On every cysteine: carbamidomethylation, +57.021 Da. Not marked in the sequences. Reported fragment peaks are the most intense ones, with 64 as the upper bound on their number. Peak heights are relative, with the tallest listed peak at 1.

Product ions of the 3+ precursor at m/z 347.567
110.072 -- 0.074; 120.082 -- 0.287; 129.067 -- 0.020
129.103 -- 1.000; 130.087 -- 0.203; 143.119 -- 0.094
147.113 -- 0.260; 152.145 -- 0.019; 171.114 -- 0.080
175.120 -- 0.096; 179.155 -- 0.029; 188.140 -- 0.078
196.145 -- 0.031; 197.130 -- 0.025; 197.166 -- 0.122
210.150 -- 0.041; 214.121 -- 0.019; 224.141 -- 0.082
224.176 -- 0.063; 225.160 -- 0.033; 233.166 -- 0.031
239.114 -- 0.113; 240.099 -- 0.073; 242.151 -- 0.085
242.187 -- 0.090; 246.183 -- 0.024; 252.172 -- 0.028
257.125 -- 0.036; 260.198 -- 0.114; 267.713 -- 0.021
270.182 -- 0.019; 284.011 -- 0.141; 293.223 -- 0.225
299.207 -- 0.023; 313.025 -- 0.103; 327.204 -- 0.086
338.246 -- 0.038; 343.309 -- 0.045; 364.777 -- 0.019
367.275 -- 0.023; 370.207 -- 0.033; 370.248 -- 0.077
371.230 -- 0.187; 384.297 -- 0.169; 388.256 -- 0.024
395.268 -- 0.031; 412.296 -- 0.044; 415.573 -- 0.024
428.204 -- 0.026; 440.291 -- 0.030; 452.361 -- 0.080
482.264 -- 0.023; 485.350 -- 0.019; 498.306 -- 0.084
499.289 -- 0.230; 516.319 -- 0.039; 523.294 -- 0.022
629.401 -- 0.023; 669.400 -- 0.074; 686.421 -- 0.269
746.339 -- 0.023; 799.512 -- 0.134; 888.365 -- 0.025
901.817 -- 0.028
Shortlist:
#1 IKLGIQQLK | 99%
Chemical formula: C48H89N13O12
Calculated mass: 1039.6754 Da
Intensity explained: 57%
Cleavages seen: 7 of 8
Source protein: Kinetochore protein Nuf2 (NUF2, Q9BZD4)
Taxon: Homo sapiens
Measured neutral mass: 1039.679 Da
Ion assignments:
mz,ion
129.103,y1-H2O
130.087,y1-NH3
147.113,y1
224.176,b2-H2O
225.160,b2-NH3
242.187,b2
260.198,y2
299.207,int KLG
338.246,b3-NH3
370.207,int IQQ
370.248,y3-H2O
371.230,y3-NH3
384.297,a4
388.256,y3
395.268,b4-NH3
412.296,b4
498.306,y4-H2O
499.289,y4-NH3
516.319,y4
629.401,y5
669.400,y6-NH3
686.421,y6
799.512,y7

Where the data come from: Material from Homo sapiens was analysed. Digest: trypsin. Precursor fragmentation: HCD.